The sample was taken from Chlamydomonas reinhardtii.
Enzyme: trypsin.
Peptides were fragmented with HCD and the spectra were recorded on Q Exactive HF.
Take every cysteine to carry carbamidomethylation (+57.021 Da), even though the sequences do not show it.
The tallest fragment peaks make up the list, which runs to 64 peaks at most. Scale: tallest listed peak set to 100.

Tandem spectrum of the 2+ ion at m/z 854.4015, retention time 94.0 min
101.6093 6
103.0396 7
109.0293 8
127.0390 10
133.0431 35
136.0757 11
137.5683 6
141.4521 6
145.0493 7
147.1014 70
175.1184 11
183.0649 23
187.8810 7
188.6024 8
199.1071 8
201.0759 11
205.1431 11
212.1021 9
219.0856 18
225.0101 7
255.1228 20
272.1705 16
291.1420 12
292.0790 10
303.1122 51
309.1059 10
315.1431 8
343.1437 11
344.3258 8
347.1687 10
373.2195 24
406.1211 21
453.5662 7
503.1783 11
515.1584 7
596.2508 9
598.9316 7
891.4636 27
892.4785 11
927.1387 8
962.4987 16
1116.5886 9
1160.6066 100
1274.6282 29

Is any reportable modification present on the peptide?
The answer is no.

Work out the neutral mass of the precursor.
Neutral mass: 1706.788 Da; formula: (m/z − 1.00728) × 2.

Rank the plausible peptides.
1. AACMNPTAGSFNITPR (99%)

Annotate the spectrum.
175.1184 → y1
272.1705 → y2
373.2195 → y3
891.4636 → y8
962.4987 → y9
1160.6066 → y11
1274.6282 → y12
303.1122 → b3
343.1437 → int(MNP)
406.1211 → int(CMN)
133.0431 → C(cam) immonium

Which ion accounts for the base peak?
Assignment for m/z 1160.6066: y11, i.e. the last 11 residues (PTAGSFNITPR), charge 1+.